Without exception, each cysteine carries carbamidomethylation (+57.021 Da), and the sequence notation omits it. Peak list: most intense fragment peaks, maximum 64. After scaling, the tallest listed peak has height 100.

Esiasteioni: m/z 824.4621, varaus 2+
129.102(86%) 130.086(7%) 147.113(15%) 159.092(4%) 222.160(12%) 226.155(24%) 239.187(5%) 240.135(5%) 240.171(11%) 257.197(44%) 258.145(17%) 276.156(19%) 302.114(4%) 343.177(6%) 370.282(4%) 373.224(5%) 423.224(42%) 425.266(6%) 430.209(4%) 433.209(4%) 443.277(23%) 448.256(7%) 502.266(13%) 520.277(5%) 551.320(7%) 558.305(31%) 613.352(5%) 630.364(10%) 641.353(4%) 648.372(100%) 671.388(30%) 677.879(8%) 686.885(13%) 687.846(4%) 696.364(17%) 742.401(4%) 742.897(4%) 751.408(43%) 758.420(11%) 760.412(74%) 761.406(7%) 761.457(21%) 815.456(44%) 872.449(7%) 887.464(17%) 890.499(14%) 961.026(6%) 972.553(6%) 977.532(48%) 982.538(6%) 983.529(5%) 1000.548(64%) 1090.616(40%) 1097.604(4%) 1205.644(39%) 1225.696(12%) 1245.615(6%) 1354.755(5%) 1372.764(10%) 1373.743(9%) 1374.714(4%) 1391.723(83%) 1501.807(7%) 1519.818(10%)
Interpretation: KKWDLSELPKFEK
Certainty: firm, 99%
Competing matches: none
Formula: C78H122N18O21
Calculated mass: 1646.9032 Da
Mass error: +3.9 ppm
Protein match: Probable ATP-dependent RNA helicase DDX17 (DDX17, Q92841)
Organism: Homo sapiens
Measured neutral mass: 1646.910 Da
Fragment assignments: y5 648.372, y1-H2O 129.102, y11 1391.723, y12²⁺ 760.412, b8 1000.548, y8 977.532, parent-H2O²⁺ 815.456, b2 257.197, b12²⁺ 751.408, y3 423.224, y9 1090.616, y10 1205.644, b4 558.305, b5 671.388, PK internal 226.155, b3 443.277, y6 761.457, y2 276.156, b7 887.464, y11²⁺ 696.364, y2-H2O 258.145, y1 147.113, y7 890.499, PKFE internal 502.266, b11²⁺ 686.885, b10 1225.696, b2-NH3 240.171, b6 758.420, b11 1372.764, y12 1519.818, y5-H2O 630.364, b11-H2O²⁺ 677.879, b12 1501.807, y4 551.320, y1-NH3 130.086, b8-H2O 982.538, b3-H2O 425.266, a8 972.553, b2-H2O 239.187, PKF internal 373.224, b10²⁺ 613.352, b11-H2O 1354.755, b8-NH3 983.529, WD internal 302.114, b9 1097.604, b12-NH3²⁺ 742.897, W immonium 159.092, KWD internal 430.209, y11-NH3²⁺ 687.846, b12-H2O²⁺ 742.401

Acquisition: Species of origin: Homo sapiens. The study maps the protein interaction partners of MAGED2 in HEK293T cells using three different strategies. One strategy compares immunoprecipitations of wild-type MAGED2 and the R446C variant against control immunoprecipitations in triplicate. Sample conditions: strain: HEK293T; material: cells; treatment: control immunoprecipitation. Peptides were generated by digestion with trypsin. Precursor fragmentation: HCD.